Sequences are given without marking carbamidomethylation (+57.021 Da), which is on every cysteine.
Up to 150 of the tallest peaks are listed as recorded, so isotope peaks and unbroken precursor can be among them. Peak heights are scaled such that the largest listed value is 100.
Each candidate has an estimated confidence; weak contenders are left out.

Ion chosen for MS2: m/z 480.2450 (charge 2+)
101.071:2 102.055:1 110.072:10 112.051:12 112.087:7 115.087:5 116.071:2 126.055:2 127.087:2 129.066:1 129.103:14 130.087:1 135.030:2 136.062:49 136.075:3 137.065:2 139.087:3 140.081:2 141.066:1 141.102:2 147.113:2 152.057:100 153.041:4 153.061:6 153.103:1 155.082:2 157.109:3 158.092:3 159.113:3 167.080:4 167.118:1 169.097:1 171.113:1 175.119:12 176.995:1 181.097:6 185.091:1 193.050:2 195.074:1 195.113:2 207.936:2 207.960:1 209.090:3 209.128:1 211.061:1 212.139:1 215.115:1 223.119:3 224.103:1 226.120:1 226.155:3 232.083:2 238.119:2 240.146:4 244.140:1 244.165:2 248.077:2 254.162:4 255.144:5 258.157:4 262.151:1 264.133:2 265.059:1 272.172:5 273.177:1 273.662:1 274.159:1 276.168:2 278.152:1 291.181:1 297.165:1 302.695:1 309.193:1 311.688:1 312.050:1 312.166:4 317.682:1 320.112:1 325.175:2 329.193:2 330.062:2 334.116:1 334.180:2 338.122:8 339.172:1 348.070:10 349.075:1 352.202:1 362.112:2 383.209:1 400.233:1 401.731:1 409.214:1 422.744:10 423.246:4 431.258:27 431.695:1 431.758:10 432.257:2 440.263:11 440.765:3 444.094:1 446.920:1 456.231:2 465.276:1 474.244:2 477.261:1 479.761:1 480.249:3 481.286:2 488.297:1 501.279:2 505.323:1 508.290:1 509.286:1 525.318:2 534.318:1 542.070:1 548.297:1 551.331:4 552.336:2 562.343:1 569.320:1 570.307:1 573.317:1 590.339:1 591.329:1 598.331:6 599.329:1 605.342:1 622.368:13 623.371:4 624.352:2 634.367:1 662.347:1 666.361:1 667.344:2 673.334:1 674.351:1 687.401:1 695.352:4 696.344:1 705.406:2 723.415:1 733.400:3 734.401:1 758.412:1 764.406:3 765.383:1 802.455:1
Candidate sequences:
  RT(+79.97)PPVGPR | very high, 99%
Mods: phosphorylation on T2; Chemical formula: C38H67N14O13P; Error: +0.5 ppm; Share of listed intensity explained: 23%; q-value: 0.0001
Fragment matches:
m/z 112.087: R-NH3 immonium
m/z 157.109: y1-H2O
m/z 158.092: y1-NH3
m/z 175.119: y1
m/z 240.146: b2-H3PO4
m/z 254.162: y2-H2O
m/z 255.144: y2-NH3
m/z 272.172: y2
m/z 273.177: y2 iso1
m/z 311.688: y6++
m/z 312.166: y3-NH3
m/z 320.112: b2-H2O
m/z 329.193: y3
m/z 338.122: b2
m/z 431.258: prec-H3PO4++
m/z 431.758: prec-H3PO4++ iso1
m/z 432.257: prec-H3PO4++ iso2
m/z 508.290: y5-NH3
m/z 525.318: y5
m/z 590.339: b6-H3PO4
m/z 605.342: y6-NH3
m/z 622.368: y6
m/z 623.371: y6 iso1
m/z 687.401: b7-H3PO4
m/z 705.406: y7-H3PO4

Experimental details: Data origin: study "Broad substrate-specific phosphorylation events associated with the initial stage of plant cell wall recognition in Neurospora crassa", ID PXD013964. Sample species: Neurospora crassa. Enzymatic digestion was performed using trypsin. Acquisition instrument: Q Exactive.